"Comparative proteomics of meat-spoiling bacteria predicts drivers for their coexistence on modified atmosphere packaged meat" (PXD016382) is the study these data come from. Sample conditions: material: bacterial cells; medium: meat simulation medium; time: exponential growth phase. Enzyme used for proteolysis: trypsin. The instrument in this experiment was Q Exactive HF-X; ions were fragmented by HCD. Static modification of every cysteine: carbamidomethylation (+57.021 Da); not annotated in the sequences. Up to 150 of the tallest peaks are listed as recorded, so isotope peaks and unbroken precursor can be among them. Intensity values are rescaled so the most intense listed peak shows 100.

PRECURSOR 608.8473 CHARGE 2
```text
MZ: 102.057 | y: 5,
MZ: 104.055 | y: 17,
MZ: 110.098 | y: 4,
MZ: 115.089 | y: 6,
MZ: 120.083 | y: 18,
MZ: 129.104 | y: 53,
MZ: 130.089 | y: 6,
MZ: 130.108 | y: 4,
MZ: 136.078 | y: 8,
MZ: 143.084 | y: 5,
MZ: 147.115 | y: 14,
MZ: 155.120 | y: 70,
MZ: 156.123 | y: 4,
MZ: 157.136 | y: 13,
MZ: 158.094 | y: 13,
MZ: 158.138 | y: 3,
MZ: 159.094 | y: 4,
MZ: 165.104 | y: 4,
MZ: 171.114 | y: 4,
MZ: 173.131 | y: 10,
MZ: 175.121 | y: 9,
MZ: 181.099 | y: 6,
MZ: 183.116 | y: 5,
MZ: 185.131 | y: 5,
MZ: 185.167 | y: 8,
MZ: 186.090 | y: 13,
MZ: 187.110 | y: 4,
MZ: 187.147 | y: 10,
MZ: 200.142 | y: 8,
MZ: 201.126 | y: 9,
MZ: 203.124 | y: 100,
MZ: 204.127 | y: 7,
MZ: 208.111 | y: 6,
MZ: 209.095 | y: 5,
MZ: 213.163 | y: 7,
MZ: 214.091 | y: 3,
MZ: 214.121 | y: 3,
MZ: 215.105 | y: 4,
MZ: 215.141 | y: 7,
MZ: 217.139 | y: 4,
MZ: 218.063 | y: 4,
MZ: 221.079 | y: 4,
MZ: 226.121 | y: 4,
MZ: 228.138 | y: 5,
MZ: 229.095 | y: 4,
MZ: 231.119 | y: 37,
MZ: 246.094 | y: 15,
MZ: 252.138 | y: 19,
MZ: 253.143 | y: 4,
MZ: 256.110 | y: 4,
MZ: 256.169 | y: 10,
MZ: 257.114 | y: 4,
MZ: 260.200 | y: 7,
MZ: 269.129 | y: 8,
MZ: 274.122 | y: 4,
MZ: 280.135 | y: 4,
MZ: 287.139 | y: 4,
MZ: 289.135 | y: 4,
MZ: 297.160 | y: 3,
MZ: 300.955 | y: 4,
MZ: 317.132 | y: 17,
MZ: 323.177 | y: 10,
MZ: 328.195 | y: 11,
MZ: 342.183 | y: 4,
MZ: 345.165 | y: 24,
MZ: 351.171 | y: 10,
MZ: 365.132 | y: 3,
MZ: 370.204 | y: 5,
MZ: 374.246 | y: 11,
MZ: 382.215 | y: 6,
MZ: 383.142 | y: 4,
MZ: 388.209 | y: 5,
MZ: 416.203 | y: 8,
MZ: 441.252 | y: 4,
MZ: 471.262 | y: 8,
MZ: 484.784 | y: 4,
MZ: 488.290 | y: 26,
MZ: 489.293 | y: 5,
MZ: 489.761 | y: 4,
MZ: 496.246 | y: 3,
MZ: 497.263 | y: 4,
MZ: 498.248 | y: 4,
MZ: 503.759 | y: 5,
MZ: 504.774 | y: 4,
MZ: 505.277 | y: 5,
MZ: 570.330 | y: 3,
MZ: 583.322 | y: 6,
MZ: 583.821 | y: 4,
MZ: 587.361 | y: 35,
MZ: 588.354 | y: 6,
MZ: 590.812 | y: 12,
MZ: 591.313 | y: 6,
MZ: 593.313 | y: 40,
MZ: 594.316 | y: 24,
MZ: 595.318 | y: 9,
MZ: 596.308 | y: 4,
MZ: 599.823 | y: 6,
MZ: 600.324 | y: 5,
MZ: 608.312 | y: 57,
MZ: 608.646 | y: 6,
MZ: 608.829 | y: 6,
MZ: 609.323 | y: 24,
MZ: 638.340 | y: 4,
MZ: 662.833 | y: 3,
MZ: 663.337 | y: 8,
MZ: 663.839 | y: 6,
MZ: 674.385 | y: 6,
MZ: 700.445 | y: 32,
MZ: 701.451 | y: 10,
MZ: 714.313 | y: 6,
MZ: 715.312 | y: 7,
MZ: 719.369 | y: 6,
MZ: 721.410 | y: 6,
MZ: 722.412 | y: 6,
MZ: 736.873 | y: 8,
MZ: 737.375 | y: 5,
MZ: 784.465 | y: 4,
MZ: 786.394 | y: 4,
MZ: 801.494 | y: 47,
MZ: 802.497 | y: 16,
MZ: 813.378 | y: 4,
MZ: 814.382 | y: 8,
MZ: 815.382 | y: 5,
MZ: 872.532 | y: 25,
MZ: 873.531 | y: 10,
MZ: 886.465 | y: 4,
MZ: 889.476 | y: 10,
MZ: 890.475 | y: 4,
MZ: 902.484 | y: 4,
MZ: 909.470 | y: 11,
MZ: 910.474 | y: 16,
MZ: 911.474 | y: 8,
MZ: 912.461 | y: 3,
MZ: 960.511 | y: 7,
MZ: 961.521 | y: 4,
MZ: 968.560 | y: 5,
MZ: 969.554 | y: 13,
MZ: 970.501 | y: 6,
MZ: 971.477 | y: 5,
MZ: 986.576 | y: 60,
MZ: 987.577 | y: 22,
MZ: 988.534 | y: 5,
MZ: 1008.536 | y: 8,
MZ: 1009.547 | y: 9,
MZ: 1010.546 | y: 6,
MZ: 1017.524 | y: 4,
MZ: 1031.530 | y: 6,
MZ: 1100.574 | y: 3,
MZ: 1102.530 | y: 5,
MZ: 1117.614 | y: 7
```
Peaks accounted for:
104.055: immonium M
129.104: y1-H2O+
130.089: y1-NH3+
130.108: y1-H2O+ 13C
147.115: y1+
158.094: int NA-CO
185.167: int LV-CO
186.090: int NA
187.147: int TL-CO
200.142: int NL-CO
203.124: a2+
204.127: a2+ 13C
213.163: int LV
214.121: int VN
215.141: int TL
228.138: int NL
229.095: int NN
231.119: b2+
246.094: int MN
260.200: y2+
269.129: int NAT-H2O
287.139: int NAT
317.132: int MNA
342.183: int NNL
345.165: b3+
374.246: y3+
388.209: a4+
416.203: b4+
441.252: int LVNN
471.262: y4-NH3+
484.784: y9-H2O++
488.290: y4+
489.293: y4+ 13C
570.330: y5-NH3+
587.361: y5+
700.445: y6+
701.451: y6+ 13C
784.465: y7-NH3+
801.494: y7+
802.497: y7+ 13C
872.532: y8+
873.531: y8+ 13C
968.560: y9-H2O+
969.554: y9-NH3+
986.576: y9+
987.577: y9+ 13C
1117.614: y10+
Potential peptides:
1. VMNATLVNNLK (99%)
Modifications: none | Chemical formula: C52H93N15O16S | Calculated monoisotopic mass: 1215.6645 Da | Intensity explained: 49% | Source protein: DNA topoisomerase 4 subunit A (parC, A0A1D2L5Y2) | Residues: 461-471 | Organism: Brochothrix thermosphacta | Measured neutral mass: 1215.680 Da